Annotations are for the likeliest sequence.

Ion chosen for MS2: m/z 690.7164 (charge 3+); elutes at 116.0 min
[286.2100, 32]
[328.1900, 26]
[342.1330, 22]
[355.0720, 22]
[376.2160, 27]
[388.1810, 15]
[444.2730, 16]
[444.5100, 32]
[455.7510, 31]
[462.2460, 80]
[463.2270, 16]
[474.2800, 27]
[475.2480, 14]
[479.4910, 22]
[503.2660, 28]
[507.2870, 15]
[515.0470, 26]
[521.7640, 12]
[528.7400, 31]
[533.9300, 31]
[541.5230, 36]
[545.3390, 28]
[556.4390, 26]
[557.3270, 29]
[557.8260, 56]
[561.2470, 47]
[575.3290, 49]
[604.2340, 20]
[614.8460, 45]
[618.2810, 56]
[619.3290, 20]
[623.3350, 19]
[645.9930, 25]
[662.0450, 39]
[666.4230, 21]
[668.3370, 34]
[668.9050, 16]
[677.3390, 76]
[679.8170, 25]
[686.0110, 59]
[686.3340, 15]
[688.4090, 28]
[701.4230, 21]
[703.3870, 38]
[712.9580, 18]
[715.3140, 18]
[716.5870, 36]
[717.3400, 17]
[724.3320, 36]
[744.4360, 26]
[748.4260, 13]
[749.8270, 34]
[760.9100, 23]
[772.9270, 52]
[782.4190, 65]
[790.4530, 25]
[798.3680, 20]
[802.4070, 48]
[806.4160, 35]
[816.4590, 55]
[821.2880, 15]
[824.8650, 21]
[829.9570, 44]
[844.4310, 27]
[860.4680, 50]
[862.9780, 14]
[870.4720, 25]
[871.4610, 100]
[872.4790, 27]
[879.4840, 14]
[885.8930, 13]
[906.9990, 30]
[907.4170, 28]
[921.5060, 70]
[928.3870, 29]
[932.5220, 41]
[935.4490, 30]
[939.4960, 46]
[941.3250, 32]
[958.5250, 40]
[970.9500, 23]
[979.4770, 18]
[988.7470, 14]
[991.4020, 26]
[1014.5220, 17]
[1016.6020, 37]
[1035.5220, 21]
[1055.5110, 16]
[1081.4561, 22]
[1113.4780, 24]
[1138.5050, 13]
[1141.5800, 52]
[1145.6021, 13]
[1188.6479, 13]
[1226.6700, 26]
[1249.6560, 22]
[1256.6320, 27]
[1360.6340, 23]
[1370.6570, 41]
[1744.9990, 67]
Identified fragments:
ion	m/z
b3	328.19
y3	462.25
int(VFAR)	474.28
b4	475.25
y9²⁺	557.33
y4	575.33
b12-NH3²⁺	619.33
y5	688.41
b14²⁺	748.43
b7-NH3	782.42
y6	816.46
y15-H2O²⁺	862.98
b8	870.47
y16²⁺	921.51
b9-H2O	939.50
y8	1016.60
b11	1141.58
Top hit: LDVFARPASPSLQLLPW[+3.9949]R
Conf.: highly likely, 85%
Molecular formula: C96H152N26O25; Monoisotopic mass: 2069.1422 Da; Mass error: -7.2 ppm; Matched intensity: 21%; Backbone bonds with an ion: 11 of 17

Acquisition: The sample was taken from Homo sapiens. Proteolysis was carried out with trypsin. Data were collected on timsTOF Pro 2.